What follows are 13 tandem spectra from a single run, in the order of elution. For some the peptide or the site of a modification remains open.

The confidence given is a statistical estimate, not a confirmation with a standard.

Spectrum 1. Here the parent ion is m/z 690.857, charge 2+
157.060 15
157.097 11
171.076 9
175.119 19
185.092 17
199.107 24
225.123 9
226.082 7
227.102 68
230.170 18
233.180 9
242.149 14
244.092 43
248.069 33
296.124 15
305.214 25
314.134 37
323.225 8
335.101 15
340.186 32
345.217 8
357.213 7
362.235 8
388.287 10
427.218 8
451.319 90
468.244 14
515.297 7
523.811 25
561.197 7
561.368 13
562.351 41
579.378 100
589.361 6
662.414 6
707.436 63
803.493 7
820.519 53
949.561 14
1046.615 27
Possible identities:
- SC(+57.02)SPELQQK(+304.21), very strong
Elemental formula: C51[13C]7H98N14[15N]2O20S | Calculated monoisotopic mass: 1379.7040 Da | Observed mass: 1379.699 Da | Order not shown by the fragments: S1-C2
Fragment matches: 579.378 = y2 | 451.319 = y1 | 227.102 = internal PE | 707.436 = y3 | 820.519 = y4 | 562.351 = y2-NH3 | 314.134 = internal SPE | 248.069 = b2 | 340.186 = internal PEL | 1046.615 = y6 | 523.811 = y6²⁺ | 305.214 = whole tag | 199.107 = internal PE-CO | 185.092 = internal SP | 335.101 = b3 | 296.124 = internal SPE-H2O | 242.149 = internal LQ | 949.561 = y5 | 468.244 = internal PELQ | 561.368 = y2-H2O | 157.097 = internal SP-CO | 427.218 = internal SPEL | 803.493 = y4-NH3 | 515.297 = y6-NH3²⁺ | 561.197 = b5

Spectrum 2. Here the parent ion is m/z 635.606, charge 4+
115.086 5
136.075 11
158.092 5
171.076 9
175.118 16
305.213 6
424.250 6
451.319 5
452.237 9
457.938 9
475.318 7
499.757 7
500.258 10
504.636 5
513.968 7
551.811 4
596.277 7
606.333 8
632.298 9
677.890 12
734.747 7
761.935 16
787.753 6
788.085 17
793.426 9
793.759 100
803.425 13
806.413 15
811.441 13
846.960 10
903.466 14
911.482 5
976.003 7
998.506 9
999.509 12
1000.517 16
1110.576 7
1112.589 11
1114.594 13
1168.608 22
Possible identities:
- (+304.21)-KREEAPSLRPAPPPISGGGYR, weak
- K(+304.21)REEAPSLRPAPPPISGGGYR, weak
The fragments leave the site open.
Observed mass: 2538.395 Da
Fragment matches (top candidate): 1168.608 = y12 | 175.118 = y1 | 1000.517 = y10 | 761.935 = b11-NH3²⁺ | 806.413 = y8 | 903.466 = y9 | 811.441 = y16²⁺ | 677.890 = b9-NH3²⁺ | 136.075 = immonium Y | 846.960 = y17²⁺ | 452.237 = y9²⁺ | 457.938 = b9³⁺ | 596.277 = y6 | 513.968 = b11³⁺ | 734.747 = b19³⁺ | 976.003 = y19²⁺ | 305.213 = whole tag | 424.250 = b4²⁺ | 911.482 = y18²⁺ | 158.092 = y1-NH3 | 551.811 = b7²⁺

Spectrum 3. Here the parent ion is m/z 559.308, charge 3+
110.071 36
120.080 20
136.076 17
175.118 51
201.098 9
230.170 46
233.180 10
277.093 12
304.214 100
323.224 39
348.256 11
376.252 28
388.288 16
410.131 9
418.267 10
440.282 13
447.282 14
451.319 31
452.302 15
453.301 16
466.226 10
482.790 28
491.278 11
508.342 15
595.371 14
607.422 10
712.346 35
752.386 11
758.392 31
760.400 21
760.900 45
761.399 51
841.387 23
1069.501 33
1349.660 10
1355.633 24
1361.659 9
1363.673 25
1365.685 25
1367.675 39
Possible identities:
- (+304.21)-YEDEIN(+0.98)K(+304.21)R, strong
Elemental formula: C61[13C]14H120N14[15N]4O24 | Calculated monoisotopic mass: 1674.9074 Da | Observed mass: 1674.902 Da | Order not shown by the fragments: Y1-D3, I5-N6
Fragment matches: 304.214 = y2²⁺ | 175.118 = y1 | 712.346 = b3 | 1069.501 = b6 | 482.790 = y5²⁺ | 841.387 = b4 | 136.076 = immonium Y | 440.282 = a1 | 418.267 = y4²⁺ | 607.422 = y2

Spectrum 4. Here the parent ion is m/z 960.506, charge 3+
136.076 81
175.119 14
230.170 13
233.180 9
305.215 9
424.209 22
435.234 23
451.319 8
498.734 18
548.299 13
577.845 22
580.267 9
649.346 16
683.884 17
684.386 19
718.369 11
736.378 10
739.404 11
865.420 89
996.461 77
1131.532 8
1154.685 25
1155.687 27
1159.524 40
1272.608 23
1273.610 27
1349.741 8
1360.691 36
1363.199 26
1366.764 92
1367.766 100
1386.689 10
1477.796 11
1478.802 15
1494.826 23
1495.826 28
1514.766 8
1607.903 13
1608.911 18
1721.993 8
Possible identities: unknown
Observed mass: 2878.496 Da

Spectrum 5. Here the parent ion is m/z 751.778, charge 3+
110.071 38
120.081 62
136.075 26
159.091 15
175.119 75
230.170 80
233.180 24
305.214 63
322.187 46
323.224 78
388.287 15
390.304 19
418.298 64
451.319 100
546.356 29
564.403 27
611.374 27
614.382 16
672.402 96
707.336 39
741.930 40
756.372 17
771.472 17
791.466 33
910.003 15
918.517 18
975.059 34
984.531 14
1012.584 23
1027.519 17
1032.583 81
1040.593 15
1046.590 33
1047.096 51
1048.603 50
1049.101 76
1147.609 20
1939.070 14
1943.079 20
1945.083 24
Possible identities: no peptide assigned
Observed mass: 2252.312 Da

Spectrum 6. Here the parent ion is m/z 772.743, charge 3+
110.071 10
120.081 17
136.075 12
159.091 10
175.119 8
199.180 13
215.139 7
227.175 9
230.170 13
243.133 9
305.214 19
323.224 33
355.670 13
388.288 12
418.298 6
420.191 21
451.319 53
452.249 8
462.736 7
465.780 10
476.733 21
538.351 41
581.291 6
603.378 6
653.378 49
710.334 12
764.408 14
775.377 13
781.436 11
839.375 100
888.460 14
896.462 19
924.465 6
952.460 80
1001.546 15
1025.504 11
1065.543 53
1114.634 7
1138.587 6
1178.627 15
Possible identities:
- (+304.21)-M(+15.99)EEEILLLEDQN(+0.98)SK(+304.21), very strong
Elemental formula: C87[13C]14H168N18[15N]4O36S | Calculated monoisotopic mass: 2315.2063 Da | Observed mass: 2315.207 Da | Order not shown by the fragments: none
Fragment matches: 839.375 = b4 | 952.460 = b5 | 451.319 = y1 | 1065.543 = b6 | 653.378 = y3 | 538.351 = y2 | 896.462 = y5 | 305.214 = whole tag | 1178.627 = b7 | 1001.546 = b6-CH4SO | 888.460 = b5-CH4SO | 764.408 = y4-NH3 | 775.377 = b4-CH4SO | 199.180 = internal IL-CO | 710.334 = b3 | 1025.504 = y6 | 781.436 = y4 | 227.175 = internal IL | 243.133 = internal EI | 452.249 = b1 | 215.139 = internal EI-CO | 1114.634 = b7-CH4SO | 581.291 = b2 | 1138.587 = y7 | 924.465 = a5

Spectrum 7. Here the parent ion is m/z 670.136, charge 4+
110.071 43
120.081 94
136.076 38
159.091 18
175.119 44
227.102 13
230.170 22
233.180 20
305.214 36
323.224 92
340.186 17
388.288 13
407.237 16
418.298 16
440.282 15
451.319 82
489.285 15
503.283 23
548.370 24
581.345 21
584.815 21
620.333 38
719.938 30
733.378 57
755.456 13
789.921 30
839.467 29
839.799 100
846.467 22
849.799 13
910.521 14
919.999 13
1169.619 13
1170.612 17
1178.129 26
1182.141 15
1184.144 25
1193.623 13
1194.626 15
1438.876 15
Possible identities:
- (+304.21)-RHPYFYAPELLFFAK(+304.21)R(+14.02), very weak
Observed mass: 2676.515 Da
Fragment matches: 120.081 = immonium F | 733.378 = b9²⁺ | 110.071 = immonium H | 620.333 = b7²⁺ | 136.076 = immonium Y | 305.214 = whole tag | 789.921 = b10²⁺ | 719.938 = y9²⁺ | 503.283 = b5²⁺ | 846.467 = b11²⁺ | 584.815 = b6²⁺ | 581.345 = b2-NH3 | 340.186 = internal PEL | 1438.876 = y9 | 910.521 = y12²⁺ | 919.999 = b12²⁺ | 755.456 = y10²⁺

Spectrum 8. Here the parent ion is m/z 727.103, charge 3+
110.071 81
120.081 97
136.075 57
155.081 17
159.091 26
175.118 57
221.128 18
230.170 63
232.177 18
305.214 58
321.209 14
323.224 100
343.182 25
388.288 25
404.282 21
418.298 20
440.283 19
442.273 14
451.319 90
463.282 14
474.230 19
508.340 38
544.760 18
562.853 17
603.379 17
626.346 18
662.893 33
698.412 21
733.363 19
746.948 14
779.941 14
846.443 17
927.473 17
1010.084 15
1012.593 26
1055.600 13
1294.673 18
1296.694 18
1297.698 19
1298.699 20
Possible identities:
- (+304.21)-MK(+304.21)E(+14.02)IAEAYLGK(+304.21), strong
Elemental formula: C81[13C]21H170N16[15N]6O26S | Calculated monoisotopic mass: 2178.2904 Da | Observed mass: 2178.287 Da | Order not shown by the fragments: M1-I4, A5-E6
Fragment matches: 451.319 = y1 | 305.214 = whole tag | 136.075 = immonium Y | 508.340 = y2 | 662.893 = b6²⁺ | 698.412 = b7²⁺ | 562.853 = b4²⁺ | 779.941 = b8²⁺ | 1055.600 = y7

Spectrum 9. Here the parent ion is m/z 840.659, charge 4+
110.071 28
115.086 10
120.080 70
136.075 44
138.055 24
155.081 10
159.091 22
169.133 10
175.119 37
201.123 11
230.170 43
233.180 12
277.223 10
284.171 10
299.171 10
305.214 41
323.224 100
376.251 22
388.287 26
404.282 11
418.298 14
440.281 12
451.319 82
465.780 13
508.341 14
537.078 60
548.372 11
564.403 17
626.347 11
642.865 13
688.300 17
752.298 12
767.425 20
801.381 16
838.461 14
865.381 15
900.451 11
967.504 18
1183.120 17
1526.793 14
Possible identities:
- (+304.21)-ALYDAELSQMQTHISDTSVVLSM(+15.99)DNNR as its M+1 isotope, strong
Elemental formula: C134[13C]7H229N37[15N]2O51S2 | Calculated monoisotopic mass: 3357.6142 Da | Observed mass: 3358.607 Da (M+1 peak) | Order not shown by the fragments: L2-D4, L7-V20, S22-N26
Fragment matches: 136.075 = immonium Y | 305.214 = whole tag | 175.119 = y1 | 110.071 = immonium H | 376.251 = b1 | 767.425 = b4 | 967.504 = b6 | 688.300 = y6-CH4SO | 801.381 = y7-CH4SO | 865.381 = y7 | 838.461 = b5 | 752.298 = y6 | 900.451 = y8-CH4SO

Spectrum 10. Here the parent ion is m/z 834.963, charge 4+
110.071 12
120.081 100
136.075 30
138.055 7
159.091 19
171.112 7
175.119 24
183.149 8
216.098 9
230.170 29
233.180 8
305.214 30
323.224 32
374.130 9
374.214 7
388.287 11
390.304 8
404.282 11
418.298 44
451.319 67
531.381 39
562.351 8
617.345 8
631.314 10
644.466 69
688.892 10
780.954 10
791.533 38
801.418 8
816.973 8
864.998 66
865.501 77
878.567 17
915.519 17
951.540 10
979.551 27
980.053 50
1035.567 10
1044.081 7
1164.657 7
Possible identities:
- (+304.21)-LLLFSDGNSQGATPAAIE(+14.02)K(+304.21)AVQEAQR, strong
Elemental formula: C134[13C]14H244N36[15N]4O46 | Calculated monoisotopic mass: 3335.8334 Da | Observed mass: 3335.823 Da | Order not shown by the fragments: D6-N8, S9-Q10, G11-A12, P14-A15, A16-I17, E18-K19, A20-V21, Q22-E23, A24-Q25
Fragment matches: 120.081 = immonium F | 865.501 = y13²⁺+i | 644.466 = b3 | 864.998 = y13²⁺ | 980.053 = y16²⁺+i | 418.298 = b1 | 531.381 = b2 | 791.533 = b4 | 305.214 = whole tag | 979.551 = y16²⁺ | 175.119 = y1 | 915.519 = y14²⁺ | 878.567 = b5 | 688.892 = y9²⁺ | 631.314 = y5 | 780.954 = y11²⁺ | 216.098 = internal SQ | 374.130 = internal SDGN | 390.304 = a1 | 801.418 = y7 | 171.112 = internal AV | 374.214 = y3 | 1164.657 = b8

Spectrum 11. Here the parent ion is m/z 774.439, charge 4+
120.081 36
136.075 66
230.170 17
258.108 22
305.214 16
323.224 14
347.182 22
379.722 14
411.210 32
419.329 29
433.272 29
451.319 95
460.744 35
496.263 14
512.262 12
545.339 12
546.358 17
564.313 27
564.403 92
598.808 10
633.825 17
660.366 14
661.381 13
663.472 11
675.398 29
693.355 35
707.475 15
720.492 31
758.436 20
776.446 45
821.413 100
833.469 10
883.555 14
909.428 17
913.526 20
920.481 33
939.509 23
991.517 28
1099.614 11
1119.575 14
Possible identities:
- (+304.21)-QMEQVAQFLK(+304.21)AAE(+14.02)DYGVIK(+304.21), weak
- (+304.21)-QMEQVAQFLK(+304.21)AAED(+14.02)YGVIK(+304.21), very weak
The fragments leave the site open.
Observed mass: 3093.727 Da
Fragment matches (top candidate): 821.413 = b4 | 451.319 = y1 | 564.403 = y2 | 136.075 = immonium Y | 120.081 = immonium F | 693.355 = b3 | 920.481 = b5 | 720.492 = y4 | 433.272 = b1 | 991.517 = b6 | 564.313 = b2 | 258.108 = internal EQ | 305.214 = whole tag | 1119.575 = b7 | 883.555 = y5 | 663.472 = y3

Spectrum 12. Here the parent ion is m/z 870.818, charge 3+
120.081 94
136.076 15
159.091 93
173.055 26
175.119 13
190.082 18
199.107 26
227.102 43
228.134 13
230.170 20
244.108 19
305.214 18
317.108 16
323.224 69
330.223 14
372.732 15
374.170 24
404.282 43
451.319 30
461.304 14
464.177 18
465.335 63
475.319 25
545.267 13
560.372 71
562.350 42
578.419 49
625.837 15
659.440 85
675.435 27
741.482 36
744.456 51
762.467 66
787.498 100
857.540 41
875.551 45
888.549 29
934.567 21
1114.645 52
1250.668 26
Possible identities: no reliable match
Observed mass: 2609.432 Da

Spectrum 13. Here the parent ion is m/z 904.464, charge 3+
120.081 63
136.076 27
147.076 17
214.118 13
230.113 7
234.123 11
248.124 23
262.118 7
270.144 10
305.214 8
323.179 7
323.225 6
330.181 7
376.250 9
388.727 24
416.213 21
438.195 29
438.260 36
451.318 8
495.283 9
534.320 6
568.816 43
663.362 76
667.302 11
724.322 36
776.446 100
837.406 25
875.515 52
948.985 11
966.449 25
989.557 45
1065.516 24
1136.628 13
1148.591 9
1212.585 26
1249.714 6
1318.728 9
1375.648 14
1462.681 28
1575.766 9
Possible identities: no reliable match
Observed mass: 2710.370 Da

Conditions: Sample source (organism): Homo sapiens. Protein cleavage by trypsin. MS2 spectra: HCD, acquired on Orbitrap Exploris 480.